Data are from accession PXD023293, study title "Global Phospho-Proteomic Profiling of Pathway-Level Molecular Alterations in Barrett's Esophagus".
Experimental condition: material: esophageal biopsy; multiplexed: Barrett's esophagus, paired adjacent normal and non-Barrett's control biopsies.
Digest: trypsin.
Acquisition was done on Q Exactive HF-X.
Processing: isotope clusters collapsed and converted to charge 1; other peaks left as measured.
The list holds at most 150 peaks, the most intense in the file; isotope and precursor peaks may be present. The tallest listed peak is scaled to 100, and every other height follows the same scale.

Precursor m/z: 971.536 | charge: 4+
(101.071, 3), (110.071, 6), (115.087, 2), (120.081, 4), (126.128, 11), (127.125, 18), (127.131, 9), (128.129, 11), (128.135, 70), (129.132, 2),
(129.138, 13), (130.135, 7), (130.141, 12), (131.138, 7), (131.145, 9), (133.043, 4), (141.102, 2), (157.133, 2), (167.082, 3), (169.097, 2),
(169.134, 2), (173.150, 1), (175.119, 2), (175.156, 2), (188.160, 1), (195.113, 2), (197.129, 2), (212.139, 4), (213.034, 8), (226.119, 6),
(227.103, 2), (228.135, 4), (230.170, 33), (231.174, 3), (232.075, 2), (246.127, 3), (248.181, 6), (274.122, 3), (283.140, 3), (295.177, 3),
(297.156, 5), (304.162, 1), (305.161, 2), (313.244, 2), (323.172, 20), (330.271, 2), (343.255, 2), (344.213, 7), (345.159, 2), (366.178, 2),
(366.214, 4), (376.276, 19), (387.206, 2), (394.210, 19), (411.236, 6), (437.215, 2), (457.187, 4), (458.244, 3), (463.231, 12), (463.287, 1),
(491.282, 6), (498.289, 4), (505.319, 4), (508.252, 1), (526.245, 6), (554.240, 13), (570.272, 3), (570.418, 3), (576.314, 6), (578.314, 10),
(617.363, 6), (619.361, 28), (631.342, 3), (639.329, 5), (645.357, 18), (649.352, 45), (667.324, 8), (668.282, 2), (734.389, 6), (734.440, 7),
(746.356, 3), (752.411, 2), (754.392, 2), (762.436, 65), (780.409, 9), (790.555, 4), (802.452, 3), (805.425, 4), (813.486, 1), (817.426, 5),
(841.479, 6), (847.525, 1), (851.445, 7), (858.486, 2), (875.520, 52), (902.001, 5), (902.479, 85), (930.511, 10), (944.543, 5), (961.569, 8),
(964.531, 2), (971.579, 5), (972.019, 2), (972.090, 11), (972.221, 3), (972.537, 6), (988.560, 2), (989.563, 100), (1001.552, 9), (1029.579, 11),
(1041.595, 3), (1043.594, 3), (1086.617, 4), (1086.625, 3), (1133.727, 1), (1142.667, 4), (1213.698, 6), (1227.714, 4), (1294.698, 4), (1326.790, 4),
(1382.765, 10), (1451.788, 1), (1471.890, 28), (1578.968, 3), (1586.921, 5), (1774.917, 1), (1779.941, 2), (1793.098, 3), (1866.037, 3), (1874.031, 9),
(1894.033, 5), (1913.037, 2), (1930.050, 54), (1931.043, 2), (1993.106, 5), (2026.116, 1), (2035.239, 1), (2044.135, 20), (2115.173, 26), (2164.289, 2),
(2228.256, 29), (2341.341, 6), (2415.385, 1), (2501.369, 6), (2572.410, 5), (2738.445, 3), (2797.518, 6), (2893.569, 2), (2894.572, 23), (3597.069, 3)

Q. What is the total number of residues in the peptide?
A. A total of 30 residues.

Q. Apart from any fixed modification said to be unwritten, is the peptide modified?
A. Yes, it bears a TMT 6/10/11-plex tag on the N-terminus, carbamidomethylation on C12, a TMT 6/10/11-plex tag on K22 and a TMT 6/10/11-plex tag on K30.

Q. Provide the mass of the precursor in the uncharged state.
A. 3882.115 Da, the result of (m/z minus 1.00728) times 4.

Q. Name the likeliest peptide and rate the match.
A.
1. (tmt)-NFSAIINPPQAC(cam)ILAIGASEDK(tmt)LVPADNEK(tmt)	0.99

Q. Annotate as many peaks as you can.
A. 376.276 is y1; 505.319 is y2; 619.361 is y3; 734.389 is y4; 805.425 is y5; 902.479 is y6; 1001.552 is y7; 1471.890 is y9; 1586.921 is y10; 858.486 is y11(2+); 902.001 is y12(2+); 1874.031 is y13; 2044.135 is y15; 2115.173 is y16; 2228.256 is y17; 2341.341 is y18; 2501.369 is y19; 2572.410 is y20; 2797.518 is y22; 2894.572 is y23; 344.213 is b1; 491.282 is b2; 578.314 is b3; 649.352 is b4; 762.436 is b5; 875.520 is b6; 989.563 is b7; 1086.617 is b8; 1382.765 is b11; 394.210 is y5-H2O(2+); 1913.037 is y14-H2O; 2026.116 is y15-H2O; 631.342 is b4-H2O; 1294.698 is b10-NH3; 463.287 is a2; 734.440 is a5; 847.525 is a6; 961.569 is a7; 141.102 is internal PA-CO; 169.097 is internal PA; 169.134 is internal VP-CO; 195.113 is internal PP; 197.129 is internal VP; 226.119 is internal PQ; 228.135 is internal IN; 232.075 is internal AC(cam); 246.127 is internal C(cam)I-CO; 274.122 is internal C(cam)I; 297.156 is internal PQA; 323.172 is internal PPQ; 345.159 is internal AC(cam)I; 387.206 is internal C(cam)IL; 437.215 is internal NPPQ; 457.187 is internal PQAC(cam); 458.244 is internal AC(cam)IL; 554.240 is internal PPQAC(cam); 570.272 is internal PQAC(cam)I; 570.418 is internal K(tmt)LV; 667.324 is internal PPQAC(cam)I; 101.071 is immonium Q; 120.081 is immonium F; 133.043 is immonium C(cam); 230.170 is tag ion; 126.128 is reporter ion; 127.125 is reporter ion; 127.131 is reporter ion; 128.129 is reporter ion; 128.135 is reporter ion; 129.132 is reporter ion; 129.138 is reporter ion; 130.135 is reporter ion; 130.141 is reporter ion; 131.138 is reporter ion; 131.145 is reporter ion; 231.174 is tag ion isotope

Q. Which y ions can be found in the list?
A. y1, y2, y3, y4, y5, y6, y7, y9, y10, y11, y12, y13, y15, y16, y17, y18, y19, y20, y22 and y23.